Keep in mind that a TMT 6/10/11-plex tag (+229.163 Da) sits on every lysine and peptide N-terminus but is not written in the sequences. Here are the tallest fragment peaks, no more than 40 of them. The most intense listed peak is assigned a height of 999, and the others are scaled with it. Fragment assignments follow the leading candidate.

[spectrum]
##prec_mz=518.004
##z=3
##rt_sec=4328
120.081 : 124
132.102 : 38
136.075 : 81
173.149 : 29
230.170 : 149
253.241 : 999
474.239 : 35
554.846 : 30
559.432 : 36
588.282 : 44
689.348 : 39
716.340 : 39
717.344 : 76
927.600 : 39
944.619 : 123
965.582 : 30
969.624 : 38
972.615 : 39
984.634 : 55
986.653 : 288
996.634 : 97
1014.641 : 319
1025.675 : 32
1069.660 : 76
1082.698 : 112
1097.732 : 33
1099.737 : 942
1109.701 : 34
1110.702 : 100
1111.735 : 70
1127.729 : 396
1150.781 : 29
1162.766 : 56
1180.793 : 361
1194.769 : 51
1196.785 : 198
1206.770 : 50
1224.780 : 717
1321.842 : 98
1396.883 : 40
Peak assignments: 132.102 (y1 +L), 1014.641 (b5), 1127.729 (b6 +L), 1224.780 (b7 +P), 1321.842 (b8 +P), 996.634 (b5-H2O), 1110.702 (b6-NH3), 1206.770 (b7-H2O), 986.653 (a5), 1099.737 (a6), 1196.785 (a7), 230.170 (intact tag)
Match: RPKSSLPPVL
Match confidence: 99%
Observed mass: 1550.990 Da
Termini: one end was not made by the enzyme

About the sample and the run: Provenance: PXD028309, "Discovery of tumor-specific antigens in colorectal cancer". organism=Homo sapiens. Sample details: material: colon tissue (tumor and matched normal adjacent tissue); clinical group: colorectal cancer patient; extract: MHC class I immunoprecipitation (W6/32); tmt channels: normal adjacent tissue (126) and tumor (127N). Digestion: trypsin. What were the spectra measured on? Orbitrap Exploris 480.